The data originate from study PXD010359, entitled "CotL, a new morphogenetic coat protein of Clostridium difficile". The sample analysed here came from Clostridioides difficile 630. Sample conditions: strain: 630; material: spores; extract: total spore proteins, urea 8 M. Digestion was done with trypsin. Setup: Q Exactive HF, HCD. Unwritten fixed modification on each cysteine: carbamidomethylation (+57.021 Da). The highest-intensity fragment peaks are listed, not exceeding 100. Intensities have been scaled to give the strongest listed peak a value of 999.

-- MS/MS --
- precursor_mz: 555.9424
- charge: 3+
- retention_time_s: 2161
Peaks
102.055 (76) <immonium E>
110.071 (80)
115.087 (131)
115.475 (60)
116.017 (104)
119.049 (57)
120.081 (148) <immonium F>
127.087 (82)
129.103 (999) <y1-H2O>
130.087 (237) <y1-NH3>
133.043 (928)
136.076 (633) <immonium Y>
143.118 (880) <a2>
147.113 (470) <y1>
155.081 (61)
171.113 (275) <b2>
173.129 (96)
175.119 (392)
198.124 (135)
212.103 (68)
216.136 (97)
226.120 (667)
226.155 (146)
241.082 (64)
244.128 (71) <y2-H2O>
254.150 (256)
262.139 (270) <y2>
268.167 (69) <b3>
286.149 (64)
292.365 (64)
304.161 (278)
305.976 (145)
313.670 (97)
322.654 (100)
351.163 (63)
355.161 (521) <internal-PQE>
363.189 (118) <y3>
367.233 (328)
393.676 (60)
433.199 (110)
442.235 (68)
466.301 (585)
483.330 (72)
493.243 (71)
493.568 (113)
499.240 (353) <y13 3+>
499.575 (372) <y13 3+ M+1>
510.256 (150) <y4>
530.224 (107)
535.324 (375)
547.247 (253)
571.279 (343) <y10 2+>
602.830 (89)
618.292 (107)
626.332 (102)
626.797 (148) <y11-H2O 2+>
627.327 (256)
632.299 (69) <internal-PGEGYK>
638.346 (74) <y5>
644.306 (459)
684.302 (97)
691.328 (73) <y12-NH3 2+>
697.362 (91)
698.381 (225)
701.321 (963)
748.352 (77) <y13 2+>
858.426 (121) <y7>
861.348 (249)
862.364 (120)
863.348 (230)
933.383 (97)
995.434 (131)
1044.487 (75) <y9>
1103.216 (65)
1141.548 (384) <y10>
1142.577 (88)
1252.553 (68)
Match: VAPQEPGEGYKFTN(+0.98)K (99%)
Molecular formula: C75H112N18O25
Calculated mass: 1664.8046 Da
Organism: Clostridioides difficile